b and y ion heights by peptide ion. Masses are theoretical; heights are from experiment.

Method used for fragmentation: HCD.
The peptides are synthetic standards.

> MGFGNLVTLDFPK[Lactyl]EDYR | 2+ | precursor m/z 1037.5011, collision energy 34
> 175.12|29 = y(1)
> 189.07|5 = b(2)
> 338.18|88 = y(2)
> 620.29|13 = b(6)
> 719.35|5 = b(7)
> 879.42|50 = y(6)
> 1026.49|92 = y(7)
> 1141.52|42 = y(8)
> 1254.60|30 = y(9)
> 1355.65|100 = y(10)
> 1454.72|54 = y(11)
> 1567.80|11 = y(12)
> 1738.86|6 = y(14)

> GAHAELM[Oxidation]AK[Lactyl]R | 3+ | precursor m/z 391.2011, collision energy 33
> 129.07|1 = b(2)
> 175.12|23 = y(1)
> 266.12|1 = b(3)
> 297.16|1 = y(4) 2+
> 375.24|2 = y(2)
> 399.18|1 = b(8) 2+
> 446.27|3 = y(3)
> 466.20|5 = b(5)
> 593.31|100 = y(4)
> 797.36|1 = b(8)

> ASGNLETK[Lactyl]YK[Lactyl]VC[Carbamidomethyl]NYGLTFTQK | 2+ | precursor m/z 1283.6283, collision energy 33
> 147.11|14 = y(1)
> 159.08|12 = b(2)
> 275.17|33 = y(2)
> 330.14|42 = b(4)
> 376.22|80 = y(3)
> 443.22|48 = b(5)
> 523.29|79 = y(4)
> 624.34|100 = y(5)
> 737.42|31 = y(6)
> 794.44|94 = y(7)
> 873.43|21 = b(8)
> 957.50|44 = y(8)
> 1036.49|19 = b(9)
> 1071.55|37 = y(9)
> 1248.11|11 = y(20) 2+

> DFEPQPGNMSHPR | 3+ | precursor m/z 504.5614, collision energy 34
> 175.12|19 = y(1)
> 263.10|21 = b(2)
> 272.17|23 = y(2)
> 314.16|1 = y(5) 2+
> 371.18|1 = y(6) 2+
> 392.15|3 = b(3)
> 399.69|2 = y(7) 2+
> 409.23|8 = y(3)
> 448.21|33 = y(8) 2+
> 496.26|15 = y(4)
> 560.77|2 = y(10) 2+
> 627.30|7 = y(5)
> 741.35|8 = y(6)
> 798.37|15 = y(7)
> 895.42|100 = y(8)
> 1023.48|2 = y(9)

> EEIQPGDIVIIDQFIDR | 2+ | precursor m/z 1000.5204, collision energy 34
> 175.12|22 = y(1)
> 259.09|62 = b(2)
> 290.15|4 = y(2)
> 372.18|11 = b(3)
> 403.23|3 = y(3)
> 500.24|3 = b(4)
> 550.30|5 = y(4)
> 678.36|37 = y(5)
> 750.91|1 = y(13) 2+
> 793.38|16 = y(6)
> 882.42|1 = b(8)
> 906.47|24 = y(7)
> 981.49|1 = b(9)
> 1019.55|35 = y(8)
> 1118.62|29 = y(9)
> 1231.70|18 = y(10)
> 1346.73|5 = y(11)
> 1403.75|10 = y(12)
> 1500.81|100 = y(13)
> 1628.86|2 = y(14)
> 1741.95|1 = y(15)

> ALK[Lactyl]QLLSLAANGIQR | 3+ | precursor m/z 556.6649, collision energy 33
> 175.12|21 = y(1)
> 185.13|10 = b(2)
> 257.16|2 = b(4) 2+
> 303.18|14 = y(2)
> 370.24|5 = b(6) 2+
> 385.24|25 = b(3)
> 413.76|8 = b(7) 2+
> 416.26|8 = y(3)
> 473.28|36 = y(4)
> 505.82|2 = b(9) 2+
> 513.30|32 = b(4)
> 587.33|64 = y(5)
> 626.39|46 = b(5)
> 658.36|95 = y(6)
> 729.40|100 = y(7)
> 739.47|10 = b(6)
> 826.50|17 = b(7)
> 842.48|19 = y(8)
> 929.52|45 = y(9)
> 939.59|2 = b(8)
> 1042.60|4 = y(10)

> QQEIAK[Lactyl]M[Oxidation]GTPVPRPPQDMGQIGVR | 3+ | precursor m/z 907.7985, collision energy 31
> 175.12|59 = y(1)
> 257.12|22 = b(2)
> 274.19|7 = y(2)
> 331.21|6 = y(3)
> 386.17|20 = b(3)
> 438.22|4 = y(8) 2+
> 499.25|15 = b(4)
> 538.26|1 = b(9) 2+
> 550.78|1 = y(10) 2+
> 570.29|14 = b(5)
> 599.31|16 = y(11) 2+
> 677.36|5 = y(12) 2+
> 725.88|100 = y(13) 2+
> 760.41|50 = y(7)
> 770.40|8 = b(6)
> 823.94|71 = y(15) 2+
> 874.47|26 = y(16) 2+
> 875.44|14 = y(8)
> 902.98|27 = y(17) 2+
> 976.50|56 = y(18) 2+
> 981.49|5 = b(17) 2+
> 1076.55|33 = y(19) 2+
> 1112.07|40 = y(20) 2+
> 1168.61|14 = y(21) 2+
> 1197.60|17 = y(11)
> 1224.60|2 = b(22) 2+
> 1233.14|33 = y(22) 2+

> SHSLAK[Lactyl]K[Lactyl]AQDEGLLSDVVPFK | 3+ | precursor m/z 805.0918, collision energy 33
> 147.11|12 = y(1)
> 225.10|11 = b(2)
> 294.18|14 = y(2)
> 295.19|2 = y(5) 2+
> 312.13|5 = b(3)
> 391.23|100 = y(3)
> 396.22|8 = y(7) 2+
> 425.21|5 = b(4)
> 448.75|11 = b(7) 2+
> 484.26|5 = b(8) 2+
> 490.30|12 = y(4)
> 496.25|17 = b(5)
> 548.29|1 = b(9) 2+
> 589.37|6 = y(5)
> 605.81|4 = b(10) 2+
> 670.33|2 = b(11) 2+
> 696.37|35 = b(6)
> 698.84|8 = b(12) 2+
> 704.40|9 = y(6)
> 755.38|5 = b(13) 2+
> 791.43|34 = y(7)
> 896.48|31 = b(7)
> 904.51|27 = y(8)
> 962.49|1 = b(17) 2+
> 967.52|21 = b(8)
> 1017.60|4 = y(9)
> 1051.57|1 = y(18) 2+
> 1074.62|18 = y(10)
> 1095.58|8 = b(9)
> 1203.66|5 = y(11)
> 1210.61|7 = b(10)
> 1318.69|10 = y(12)
> 1339.65|3 = b(11)
> 1396.67|12 = b(12)
> 1446.75|3 = y(13)
> 1509.75|4 = b(13)
> 1517.78|2 = y(14)

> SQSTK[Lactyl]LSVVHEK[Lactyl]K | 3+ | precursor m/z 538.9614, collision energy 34
> 147.11|32 = y(1)
> 216.10|65 = b(2)
> 303.13|6 = b(3)
> 307.17|14 = y(4) 2+
> 347.23|31 = y(2)
> 356.70|13 = y(5) 2+
> 406.24|3 = y(6) 2+
> 449.75|18 = y(7) 2+
> 476.27|21 = y(3)
> 506.30|22 = y(8) 2+
> 606.35|22 = y(9) 2+
> 613.33|73 = y(4)
> 656.88|15 = y(10) 2+
> 700.39|32 = y(11) 2+
> 712.40|49 = y(5)
> 764.42|4 = y(12) 2+
> 811.47|23 = y(6)
> 898.50|100 = y(7)
> 1011.58|62 = y(8)
> 1211.70|14 = y(9)